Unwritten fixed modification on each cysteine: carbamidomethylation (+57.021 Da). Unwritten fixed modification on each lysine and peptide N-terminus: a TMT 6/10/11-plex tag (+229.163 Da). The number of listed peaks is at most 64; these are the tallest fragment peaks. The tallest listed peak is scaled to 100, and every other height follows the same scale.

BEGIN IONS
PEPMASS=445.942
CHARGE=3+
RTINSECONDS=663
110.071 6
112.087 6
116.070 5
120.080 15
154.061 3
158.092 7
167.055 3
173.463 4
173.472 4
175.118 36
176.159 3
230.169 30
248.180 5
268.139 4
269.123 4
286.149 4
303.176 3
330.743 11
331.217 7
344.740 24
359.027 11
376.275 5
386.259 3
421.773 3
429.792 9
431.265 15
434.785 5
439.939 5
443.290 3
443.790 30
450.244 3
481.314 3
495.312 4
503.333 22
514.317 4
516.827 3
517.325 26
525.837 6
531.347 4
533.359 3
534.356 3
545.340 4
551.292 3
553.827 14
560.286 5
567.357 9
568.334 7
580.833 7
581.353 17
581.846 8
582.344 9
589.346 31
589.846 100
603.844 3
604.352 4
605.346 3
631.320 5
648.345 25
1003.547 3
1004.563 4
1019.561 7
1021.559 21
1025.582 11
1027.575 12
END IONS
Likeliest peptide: TKPTFQR - 99%
Chemical formula: C55[13C]8H104N14[15N]2O15
Intensity explained: 38%
Bonds covered: 6 of 6
Protein: Zn(2)-C6 fungal-type domain-containing protein (CTHT_0050850, G0SD53)
Position in protein: 574-580
Precursor neutral mass: 1334.804 Da
Peak annotations: y1 = 175.118, tag ion = 230.169, b4++ = 443.790, b5++ = 517.325, y5 = 648.345, b2++ = 344.740, b6++ = 581.353, immonium F = 120.080, b1 = 331.217, y1-NH3 = 158.092, immonium R-NH3 = 112.087, b4-H2O++ = 434.785, p-H2O+++ = 439.939, y5-NH3 = 631.320, y2-NH3 = 286.149, y3 = 450.244, y4 = 551.292, y2 = 303.176

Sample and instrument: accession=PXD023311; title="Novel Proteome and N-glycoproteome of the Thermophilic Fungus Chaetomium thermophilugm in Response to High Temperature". The specimen is from Thermochaetoides thermophila. Conditions of this sample: strain: CGMCC 3.17990; material: mycelium; medium: CCM medium; time: 3 days growth; temperature: 30, 50 and 55 °C mixed in one TMT set; fraction: 17. Enzyme: trypsin. Run on Q Exactive Plus, fragmented with HCD.